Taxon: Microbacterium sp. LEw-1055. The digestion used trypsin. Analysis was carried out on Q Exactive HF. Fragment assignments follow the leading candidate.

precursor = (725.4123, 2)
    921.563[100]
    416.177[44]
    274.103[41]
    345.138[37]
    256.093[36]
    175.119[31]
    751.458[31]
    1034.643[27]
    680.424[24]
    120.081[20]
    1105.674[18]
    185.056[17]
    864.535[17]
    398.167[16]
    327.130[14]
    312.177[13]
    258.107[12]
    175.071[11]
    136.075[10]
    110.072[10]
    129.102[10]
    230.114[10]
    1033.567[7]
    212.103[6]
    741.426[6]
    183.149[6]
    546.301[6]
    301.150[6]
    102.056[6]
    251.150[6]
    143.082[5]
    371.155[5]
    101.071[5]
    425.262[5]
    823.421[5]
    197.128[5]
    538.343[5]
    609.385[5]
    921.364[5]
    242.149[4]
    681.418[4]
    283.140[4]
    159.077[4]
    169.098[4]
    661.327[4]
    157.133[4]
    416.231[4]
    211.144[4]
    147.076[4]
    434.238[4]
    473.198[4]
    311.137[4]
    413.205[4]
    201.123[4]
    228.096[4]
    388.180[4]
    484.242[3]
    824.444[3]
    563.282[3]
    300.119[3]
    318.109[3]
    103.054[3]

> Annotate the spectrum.
immonium H at 110.072, int AA at 143.082, int SA at 159.077, a2 at 175.071, y1 at 175.119, b2-H2O at 185.056, int SAA-H2O at 212.103, int SAA at 230.114, int AIG at 242.149, int LH at 251.150, b3-H2O at 256.093, b3 at 274.103, int SAAA at 301.150, y2 at 312.177, b4-H2O at 327.130, b4 at 345.138, a5 at 388.180, b5-H2O at 398.167, b5 at 416.177, y3 at 425.262, y4 at 538.343, y5 at 609.385, y6 at 680.424, y7 at 751.458, b10-H2O at 823.421, y8 at 864.535, y9 at 921.563, y10 at 1034.643, y11 at 1105.674

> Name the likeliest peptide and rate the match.
DSAAAIGLAAAILHR [99%]

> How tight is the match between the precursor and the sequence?
The theoretical m/z is 725.4123, which gives an error of +0.1 ppm.